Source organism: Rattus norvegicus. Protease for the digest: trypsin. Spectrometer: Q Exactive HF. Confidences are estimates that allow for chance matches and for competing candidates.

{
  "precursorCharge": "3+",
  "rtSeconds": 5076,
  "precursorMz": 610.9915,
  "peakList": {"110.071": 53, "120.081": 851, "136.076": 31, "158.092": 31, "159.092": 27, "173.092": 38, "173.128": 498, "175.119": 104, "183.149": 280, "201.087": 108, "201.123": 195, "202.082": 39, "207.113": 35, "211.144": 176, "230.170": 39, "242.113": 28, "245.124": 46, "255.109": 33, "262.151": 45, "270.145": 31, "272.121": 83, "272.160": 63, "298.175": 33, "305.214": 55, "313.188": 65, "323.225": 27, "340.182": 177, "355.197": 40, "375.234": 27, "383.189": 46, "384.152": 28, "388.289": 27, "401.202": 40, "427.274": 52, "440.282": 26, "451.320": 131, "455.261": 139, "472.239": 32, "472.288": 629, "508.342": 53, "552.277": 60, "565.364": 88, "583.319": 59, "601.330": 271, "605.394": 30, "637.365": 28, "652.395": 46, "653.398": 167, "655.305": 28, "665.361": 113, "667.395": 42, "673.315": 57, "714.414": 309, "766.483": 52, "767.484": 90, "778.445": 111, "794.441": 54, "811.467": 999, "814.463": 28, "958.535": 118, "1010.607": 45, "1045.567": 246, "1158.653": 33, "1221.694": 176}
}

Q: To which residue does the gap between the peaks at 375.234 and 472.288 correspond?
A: The two peaks differ by 97.054; this matches proline (P), residue mass 97.053.

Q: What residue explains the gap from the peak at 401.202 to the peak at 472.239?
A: The match is alanine (A): gap 71.037, residue mass 71.037.

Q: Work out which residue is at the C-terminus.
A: It is arginine (R).

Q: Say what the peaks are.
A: 175.119 = y1 +R | 262.151 = y2 +S | 375.234 = y3 +L | 472.288 = y4 +P | 601.330 = y5 +E | 714.414 = y6 +L | 811.467 = y7 +P | 958.535 = y8 +F | 1045.567 = y9 +S | 1158.653 = y10 +L | 201.123 = b2 +SL | 272.160 = b3 +A | 401.202 = b4 +E | 472.239 = b5 +A | 673.315 = b7 +NS | 158.092 = y1-NH3 | 245.124 = y2-NH3 | 455.261 = y4-NH3 | 583.319 = y5-H2O | 794.441 = y7-NH3 | 383.189 = b4-H2O | 655.305 = b7-H2O | 173.128 = a2 | 173.092 = int AE-CO | 183.149 = int PL-CO | 201.087 = int AE | 202.082 = int NS | 211.144 = int PL | 298.175 = int PLS | 120.081 = immonium F

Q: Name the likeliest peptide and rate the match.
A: SLAEANSLSFPLEPLSR, 99%

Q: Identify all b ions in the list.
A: b2, b3, b4, b5 and b7.

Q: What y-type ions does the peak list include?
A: y1, y2, y3, y4, y5, y6, y7, y8, y9 and y10.

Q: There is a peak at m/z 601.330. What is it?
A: The peak at m/z 601.330 is assigned to y5, which represents the last 5 residues (EPLSR), charge 1+.